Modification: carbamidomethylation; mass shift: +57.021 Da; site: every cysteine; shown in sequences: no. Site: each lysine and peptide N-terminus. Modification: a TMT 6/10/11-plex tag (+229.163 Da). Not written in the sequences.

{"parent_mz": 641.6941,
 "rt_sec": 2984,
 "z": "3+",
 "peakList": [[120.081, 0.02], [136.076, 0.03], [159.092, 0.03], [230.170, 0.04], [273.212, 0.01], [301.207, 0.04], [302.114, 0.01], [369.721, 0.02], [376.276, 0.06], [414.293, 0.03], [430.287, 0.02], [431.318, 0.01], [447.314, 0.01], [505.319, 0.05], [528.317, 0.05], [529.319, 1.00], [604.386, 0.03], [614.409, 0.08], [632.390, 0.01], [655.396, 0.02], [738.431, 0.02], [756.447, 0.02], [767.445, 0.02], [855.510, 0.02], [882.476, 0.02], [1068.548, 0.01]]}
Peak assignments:
mz,ion
376.276,y1
505.319,y2
604.386,y3
767.445,y4
882.476,y5
1068.548,y6
430.287,b2
655.396,b4
756.447,b5
855.510,b6
738.431,b5-H2O
136.076,imm. Y
159.092,imm. W
230.170,cleaved tag
Ranking:
1. ISPQTVWDYVEK, probability 0.99
Formula: C84[13C]8H141N17[15N]2O25; Calculated monoisotopic mass: 1922.0555 Da; Precursor error: +2.6 ppm; Share of listed intensity explained: 23%; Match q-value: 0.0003; From protein: PHD finger protein 3 (Phf3, D3ZKI5); Protein's organism: Rattus norvegicus; Neutral mass: 1922.060 Da; Order not shown by the fragments: I1-S2, P3-Q4

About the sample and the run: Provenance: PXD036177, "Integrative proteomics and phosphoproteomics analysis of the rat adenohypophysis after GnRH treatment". The sample comes from Rattus norvegicus. The digest was prepared with trypsin. Instrument: Q Exactive HF, HCD.